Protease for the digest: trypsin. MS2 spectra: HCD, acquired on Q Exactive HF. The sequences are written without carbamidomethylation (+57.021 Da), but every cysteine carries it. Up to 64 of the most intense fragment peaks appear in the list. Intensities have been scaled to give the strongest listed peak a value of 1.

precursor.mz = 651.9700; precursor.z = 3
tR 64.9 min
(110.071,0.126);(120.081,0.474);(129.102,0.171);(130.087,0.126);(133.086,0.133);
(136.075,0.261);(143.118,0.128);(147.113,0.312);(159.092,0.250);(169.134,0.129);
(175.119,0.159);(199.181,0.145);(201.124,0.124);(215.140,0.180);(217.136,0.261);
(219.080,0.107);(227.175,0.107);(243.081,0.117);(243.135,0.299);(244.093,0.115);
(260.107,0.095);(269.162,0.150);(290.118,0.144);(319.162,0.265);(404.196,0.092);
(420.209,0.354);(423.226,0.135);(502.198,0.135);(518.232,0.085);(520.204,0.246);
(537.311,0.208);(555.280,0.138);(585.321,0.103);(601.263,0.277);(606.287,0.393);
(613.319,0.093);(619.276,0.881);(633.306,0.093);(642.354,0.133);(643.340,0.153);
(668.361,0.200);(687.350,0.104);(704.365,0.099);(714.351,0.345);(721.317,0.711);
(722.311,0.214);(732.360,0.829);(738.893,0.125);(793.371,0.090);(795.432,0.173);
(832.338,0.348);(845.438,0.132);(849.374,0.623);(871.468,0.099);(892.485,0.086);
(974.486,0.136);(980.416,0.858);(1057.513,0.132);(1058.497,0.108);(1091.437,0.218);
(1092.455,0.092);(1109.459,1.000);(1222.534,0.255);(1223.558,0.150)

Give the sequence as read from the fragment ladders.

The precursor appears at m/z 651.9700 with charge 3+; its neutral mass is 1952.888 Da.

From a start of water plus a proton (19.018), the y ions read from the C-terminal end:
y1 147.113: +128.095 = K
y3 319.162: +172.049 = possibly D + G (order not shown)
y4 420.209: +101.047 = T
y5 606.287: +186.078 = W
y6 721.317: +115.030 = D
y7 849.374: +128.057 = Q
y8 980.416: +131.042 = M
y9 1109.459: +129.043 = E
y10 1222.534: +113.075 = L/I
Gap between the last y ion and the whole peptide (MH+): 731.36 = a gap, not read here

b series | from N-terminus | start H+ (1.007):
b2 219.080: +218.073 = possibly A + M(+15.99), or M + S (order not shown)
b3 290.118: +71.038 = A
b5 520.204: +230.086 = possibly E + T (order not shown)
b6 619.276: +99.072 = V
b7 732.360: +113.084 = L/I
b8 845.438: +113.078 = L/I
b9 974.486: +129.048 = E

That gives (218.073 Da)A(230.086 Da)VLLEMQDWT(172.049 Da)K; these steps do not settle the rest. I and L are not distinguished.

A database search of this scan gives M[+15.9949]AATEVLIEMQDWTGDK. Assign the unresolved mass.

M[+15.9949]A weighs 218.073, for the gap of 218.073.
TE weighs 230.090, for the gap of 230.086.
GD weighs 172.048, for the gap of 172.049.
The whole peptide comes to 1952.886 Da, against 1952.888 measured.

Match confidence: firm, 99%
Assigned peaks: 147.113 = y1, 319.162 = y3, 420.209 = y4, 606.287 = y5, 721.317 = y6, 849.374 = y7, 980.416 = y8, 1109.459 = y9, 1222.534 = y10, 219.080 = b2, 290.118 = b3, 520.204 = b5, 619.276 = b6, 732.360 = b7, 845.438 = b8, 974.486 = b9, 129.102 = y1-H2O, 130.087 = y1-NH3, 832.338 = y7-NH3, 1091.437 = y9-H2O, 502.198 = b5-H2O, 555.280 = b6-CH4SO, 601.263 = b6-H2O, 668.361 = b7-CH4SO, 714.351 = b7-H2O, 704.365 = a7, 199.181 = LI-CO internal, 215.140 = IE-CO internal, 227.175 = LI internal, 243.135 = IE internal, 244.093 = QD internal, 260.107 = MQ internal, 159.092 = immonium W